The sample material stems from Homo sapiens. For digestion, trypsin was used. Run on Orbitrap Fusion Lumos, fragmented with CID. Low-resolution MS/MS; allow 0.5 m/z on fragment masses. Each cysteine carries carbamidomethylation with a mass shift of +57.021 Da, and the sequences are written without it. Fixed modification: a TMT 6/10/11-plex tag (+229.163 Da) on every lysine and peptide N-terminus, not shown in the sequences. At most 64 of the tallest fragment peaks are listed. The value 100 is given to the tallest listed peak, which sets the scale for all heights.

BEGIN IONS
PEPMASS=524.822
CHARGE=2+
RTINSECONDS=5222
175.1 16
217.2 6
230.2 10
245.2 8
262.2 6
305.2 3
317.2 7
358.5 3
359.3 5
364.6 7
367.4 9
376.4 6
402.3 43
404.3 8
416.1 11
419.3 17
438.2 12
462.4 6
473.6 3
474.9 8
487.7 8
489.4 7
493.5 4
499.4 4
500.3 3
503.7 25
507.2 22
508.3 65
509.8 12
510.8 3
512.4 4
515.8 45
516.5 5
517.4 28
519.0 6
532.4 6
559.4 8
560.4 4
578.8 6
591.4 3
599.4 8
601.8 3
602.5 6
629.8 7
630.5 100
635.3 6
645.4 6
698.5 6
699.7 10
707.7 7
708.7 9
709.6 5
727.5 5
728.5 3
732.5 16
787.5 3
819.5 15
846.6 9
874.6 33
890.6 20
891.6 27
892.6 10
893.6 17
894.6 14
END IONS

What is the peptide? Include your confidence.
SSIIPFR (firm, 99%)

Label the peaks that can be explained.
175.1 [y1]; 305.2 [y2-17]; 317.2 [b1]; 376.4 [a2]; 402.3 [y3-17]; 404.3 [b2]; 419.3 [y3]; 489.4 [a3]; 499.4 [b3-18]; 515.8 [precursor-18^2]; 517.4 [b3]; 532.4 [y4]; 602.5 [a4]; 630.5 [b4]; 645.4 [y5]; 727.5 [b5]; 732.5 [y6]; 846.6 [a6]; 874.6 [b6]

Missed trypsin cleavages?
The peptide contains none.

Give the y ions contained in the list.
y1, y3, y4, y5 and y6.

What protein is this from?
Protein zer-1 homolog (ZER1, Q7Z7L7), residues 314 to 320.